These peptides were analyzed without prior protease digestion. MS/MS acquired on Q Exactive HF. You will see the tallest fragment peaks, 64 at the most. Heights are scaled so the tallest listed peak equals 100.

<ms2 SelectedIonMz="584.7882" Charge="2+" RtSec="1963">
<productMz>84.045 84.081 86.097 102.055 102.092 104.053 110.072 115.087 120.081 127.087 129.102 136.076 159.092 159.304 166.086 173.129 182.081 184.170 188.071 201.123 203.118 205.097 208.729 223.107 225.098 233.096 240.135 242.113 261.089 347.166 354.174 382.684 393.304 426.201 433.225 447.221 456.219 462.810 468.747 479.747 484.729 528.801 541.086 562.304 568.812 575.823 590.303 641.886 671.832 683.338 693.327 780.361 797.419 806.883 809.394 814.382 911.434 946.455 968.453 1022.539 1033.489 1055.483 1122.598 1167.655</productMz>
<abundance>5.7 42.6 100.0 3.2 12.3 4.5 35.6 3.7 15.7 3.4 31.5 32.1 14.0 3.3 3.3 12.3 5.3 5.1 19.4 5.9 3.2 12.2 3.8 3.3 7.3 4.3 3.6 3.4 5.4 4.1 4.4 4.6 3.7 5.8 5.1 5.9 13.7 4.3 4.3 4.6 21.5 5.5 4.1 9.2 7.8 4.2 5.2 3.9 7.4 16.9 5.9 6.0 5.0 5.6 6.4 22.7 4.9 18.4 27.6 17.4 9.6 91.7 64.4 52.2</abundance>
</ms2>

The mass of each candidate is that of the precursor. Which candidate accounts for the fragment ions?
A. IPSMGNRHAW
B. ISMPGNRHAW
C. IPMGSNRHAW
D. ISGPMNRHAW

D, peptide ISGPMNRHAW. Matched b and y ions by option: 4 for A, 7 for B, 4 for C and 10 for D.

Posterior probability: 0.99
Assigned peaks: {"Imm-L/I": 86.097, "y9": 1055.483, "Imm-H": 110.072, "y8": 968.453, "y6": 814.382, "y8++": 484.729, "y5": 683.338, "Imm-W": 159.092, "y7++": 456.219, "a2": 173.129, "y1": 205.097, "b8++": 447.221, "b2": 201.123, "y7": 911.434, "Imm-M": 104.053, "b3-H2O": 240.135, "internal SGP": 242.113}